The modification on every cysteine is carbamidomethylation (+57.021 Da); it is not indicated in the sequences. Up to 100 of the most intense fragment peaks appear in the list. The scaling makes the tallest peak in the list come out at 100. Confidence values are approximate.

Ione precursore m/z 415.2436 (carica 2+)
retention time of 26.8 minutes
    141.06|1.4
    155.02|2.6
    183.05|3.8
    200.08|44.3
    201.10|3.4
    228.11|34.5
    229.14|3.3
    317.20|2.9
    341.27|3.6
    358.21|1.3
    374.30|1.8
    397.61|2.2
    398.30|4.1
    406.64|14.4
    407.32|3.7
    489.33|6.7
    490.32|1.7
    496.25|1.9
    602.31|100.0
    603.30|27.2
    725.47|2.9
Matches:
1. NIIDGLGK, almost certain
Modifications: none
Mass error: +2.6 ppm
Matched intensity: 84%
Cleavages seen: 4 of 7
Order not fixed by the main ion series: N1-I2, L6-K8
Annotated peaks: 602.31 y6, 200.08 a2, 228.11 b2, 603.30 y6 13C, 489.33 y5, 341.27 b3, 317.20 y3, 496.25 b5-NH3, 374.30 y4, 490.32 y5 13C

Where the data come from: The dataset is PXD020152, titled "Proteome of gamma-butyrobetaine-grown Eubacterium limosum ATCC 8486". Sample organism: Eubacterium limosum. The sample: strain: ATCC 8486; genome: CP019962.1; material: cells; treatment: gamma-butyrobetaine as growth substrate; dose: 50 mM; medium: defined anaerobic low salt medium. Digestion protease: trypsin. The instrument used was Orbitrap Fusion. The fragment scans are low resolution (about ±0.5 m/z).